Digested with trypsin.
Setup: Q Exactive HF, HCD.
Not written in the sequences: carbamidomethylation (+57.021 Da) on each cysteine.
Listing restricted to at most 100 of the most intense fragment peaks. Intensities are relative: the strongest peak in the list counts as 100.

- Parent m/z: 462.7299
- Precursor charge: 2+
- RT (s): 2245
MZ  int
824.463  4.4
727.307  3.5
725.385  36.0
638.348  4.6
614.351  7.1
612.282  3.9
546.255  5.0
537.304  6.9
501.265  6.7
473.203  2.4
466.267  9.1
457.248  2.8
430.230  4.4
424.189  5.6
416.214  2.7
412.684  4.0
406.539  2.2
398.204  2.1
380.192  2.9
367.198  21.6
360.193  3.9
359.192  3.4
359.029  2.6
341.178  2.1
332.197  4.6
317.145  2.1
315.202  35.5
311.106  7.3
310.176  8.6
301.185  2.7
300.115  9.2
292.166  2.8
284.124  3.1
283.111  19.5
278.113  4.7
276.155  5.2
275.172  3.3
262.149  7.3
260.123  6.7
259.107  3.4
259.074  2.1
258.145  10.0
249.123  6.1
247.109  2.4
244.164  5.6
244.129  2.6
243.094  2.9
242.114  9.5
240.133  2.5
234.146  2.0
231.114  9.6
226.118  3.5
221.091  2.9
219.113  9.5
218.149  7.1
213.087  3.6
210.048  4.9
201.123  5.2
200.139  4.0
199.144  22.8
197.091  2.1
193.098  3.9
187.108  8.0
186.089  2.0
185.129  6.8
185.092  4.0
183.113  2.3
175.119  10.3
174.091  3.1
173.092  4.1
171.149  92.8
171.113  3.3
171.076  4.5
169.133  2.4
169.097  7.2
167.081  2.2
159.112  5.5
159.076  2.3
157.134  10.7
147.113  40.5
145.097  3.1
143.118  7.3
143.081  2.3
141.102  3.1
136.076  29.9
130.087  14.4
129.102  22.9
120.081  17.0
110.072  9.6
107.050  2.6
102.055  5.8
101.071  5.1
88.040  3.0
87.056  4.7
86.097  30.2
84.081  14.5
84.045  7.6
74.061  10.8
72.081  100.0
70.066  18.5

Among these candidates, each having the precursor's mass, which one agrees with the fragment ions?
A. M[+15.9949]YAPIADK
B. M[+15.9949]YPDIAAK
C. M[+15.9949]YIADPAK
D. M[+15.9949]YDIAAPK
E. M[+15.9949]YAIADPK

M[+15.9949]YIADPAK, choice C.

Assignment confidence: 0.99
Fragment assignments: y1 (147.113), y2 (218.149), y3 (315.202), y4 (430.230), y5 (501.265), y6 (614.351), b2 (311.106), b3 (424.189), y1-H2O (129.102), y1-NH3 (130.087), y2-H2O (200.139), y2-NH3 (201.123), b2-CH4SO (247.109), b3-CH4SO (360.193), b5-CH4SO (546.255), a2 (283.111), int(ADP) (284.124), Imm-P (70.066), Imm-K-NH3 (84.081), Imm-L/I (86.097), Imm-D (88.040), Imm-Y (136.076)